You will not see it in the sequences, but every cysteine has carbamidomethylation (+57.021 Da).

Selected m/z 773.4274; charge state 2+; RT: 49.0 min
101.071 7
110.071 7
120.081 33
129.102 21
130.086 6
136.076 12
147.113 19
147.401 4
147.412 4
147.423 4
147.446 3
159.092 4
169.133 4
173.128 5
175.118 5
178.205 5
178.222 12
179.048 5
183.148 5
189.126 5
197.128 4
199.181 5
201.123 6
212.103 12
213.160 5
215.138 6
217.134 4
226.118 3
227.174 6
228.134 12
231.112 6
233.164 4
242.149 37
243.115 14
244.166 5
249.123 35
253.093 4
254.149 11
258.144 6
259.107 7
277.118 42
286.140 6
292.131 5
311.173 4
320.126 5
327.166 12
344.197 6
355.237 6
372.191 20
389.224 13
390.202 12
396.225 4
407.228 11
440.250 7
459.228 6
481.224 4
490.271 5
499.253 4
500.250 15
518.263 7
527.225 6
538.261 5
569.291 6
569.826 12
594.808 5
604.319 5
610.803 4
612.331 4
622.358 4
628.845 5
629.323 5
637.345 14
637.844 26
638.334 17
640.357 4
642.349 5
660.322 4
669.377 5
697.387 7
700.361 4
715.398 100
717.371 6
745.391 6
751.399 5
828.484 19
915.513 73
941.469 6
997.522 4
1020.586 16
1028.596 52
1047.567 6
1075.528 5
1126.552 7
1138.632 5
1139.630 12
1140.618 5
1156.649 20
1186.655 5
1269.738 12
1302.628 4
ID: EFLQLSLPTQLEK
Confidence: 0.99
Modified residues: none | Elemental formula: C71H116N16O22 | Mass error: -3.1 ppm | Explained intensity: 58% | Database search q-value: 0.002 | Neutral mass: 1544.840 Da | Specificity: one end was not made by the enzyme
Fragment annotation:
* 101.071 = immonium Q
* 120.081 = immonium F
* 129.102 = y1-H2O
* 130.086 = y1-NH3
* 147.113 = y1
* 173.128 = int LS-CO
* 201.123 = int LS
* 242.149 = int LQ
* 249.123 = a2
* 258.144 = y2-H2O
* 259.107 = b2-H2O
* 277.118 = b2
* 327.166 = int PTQ
* 355.237 = int LQL
* 372.191 = b3-H2O
* 389.224 = int FLQ
* 390.202 = b3
* 440.250 = int LPTQ
* 490.271 = a4
* 500.250 = b4-H2O
* 518.263 = b4
* 569.291 = int PTQLE
* 569.826 = y10-H2O²⁺
* 697.387 = y6-H2O
* 700.361 = b6-H2O
* 715.398 = y6
* 828.484 = y7
* 915.513 = y8
* 1028.596 = y9
* 1156.649 = y10
* 1269.738 = y11

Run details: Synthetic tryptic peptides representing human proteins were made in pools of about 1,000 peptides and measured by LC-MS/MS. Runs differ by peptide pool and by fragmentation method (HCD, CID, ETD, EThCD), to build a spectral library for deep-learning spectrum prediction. Experimental condition: run type: standard; material: synthetic tryptic peptide pool. Spectra from Orbitrap Fusion ETD, fragmentation method HCD. Sample: chemically synthesised peptides.